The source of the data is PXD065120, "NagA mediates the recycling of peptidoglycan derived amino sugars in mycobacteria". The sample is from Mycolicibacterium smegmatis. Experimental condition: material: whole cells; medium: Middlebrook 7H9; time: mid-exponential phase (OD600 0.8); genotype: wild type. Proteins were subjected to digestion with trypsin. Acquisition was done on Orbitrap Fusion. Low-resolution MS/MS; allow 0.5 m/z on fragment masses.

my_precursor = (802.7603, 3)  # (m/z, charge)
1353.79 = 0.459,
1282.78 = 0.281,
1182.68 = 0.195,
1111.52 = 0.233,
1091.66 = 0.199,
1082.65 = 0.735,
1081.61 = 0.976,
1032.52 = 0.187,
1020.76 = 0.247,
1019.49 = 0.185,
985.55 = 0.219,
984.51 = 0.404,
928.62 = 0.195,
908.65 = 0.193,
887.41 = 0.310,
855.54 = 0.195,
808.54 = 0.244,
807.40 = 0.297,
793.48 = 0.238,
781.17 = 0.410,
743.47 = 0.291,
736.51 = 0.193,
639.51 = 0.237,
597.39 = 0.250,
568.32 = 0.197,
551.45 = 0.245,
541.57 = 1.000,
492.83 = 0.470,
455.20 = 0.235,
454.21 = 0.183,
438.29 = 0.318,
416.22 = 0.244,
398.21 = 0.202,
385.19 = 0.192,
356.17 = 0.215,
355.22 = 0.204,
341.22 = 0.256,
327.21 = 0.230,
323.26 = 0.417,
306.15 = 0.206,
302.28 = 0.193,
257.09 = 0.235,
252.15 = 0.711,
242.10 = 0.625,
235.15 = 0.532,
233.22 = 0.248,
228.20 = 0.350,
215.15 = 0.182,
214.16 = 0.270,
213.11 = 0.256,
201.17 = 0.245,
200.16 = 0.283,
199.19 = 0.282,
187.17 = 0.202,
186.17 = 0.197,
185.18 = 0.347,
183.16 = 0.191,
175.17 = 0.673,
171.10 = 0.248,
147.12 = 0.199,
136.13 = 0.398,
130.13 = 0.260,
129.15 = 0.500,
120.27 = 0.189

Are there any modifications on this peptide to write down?
Negative.

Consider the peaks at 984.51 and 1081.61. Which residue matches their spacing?
The difference is 97.10, which corresponds to proline (P), residue mass 97.05.

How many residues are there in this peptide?
25 residues in total.

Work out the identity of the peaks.
129.15  b2
136.13  imm. Y
147.12  y1
200.16  y2-H2O
214.16  a3
228.20  b5 2+
242.10  b3
323.26  b4-H2O
341.22  b4
438.29  b5-NH3
455.20  b5
541.57  y11 2+
551.45  b6-NH3
568.32  b6
639.51  y13-H2O 2+
743.47  y7
855.54  b9
887.41  y9
984.51  y10
985.55  y10 isotope
1081.61  y11
1082.65  y11 isotope
1111.52  b12
1182.68  y12

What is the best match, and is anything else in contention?
GAIVNISSIGAQITPPGSGYYAAAK - confident

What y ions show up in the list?
y1, y7, y9, y10, y11 and y12.

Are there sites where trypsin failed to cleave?
It has none.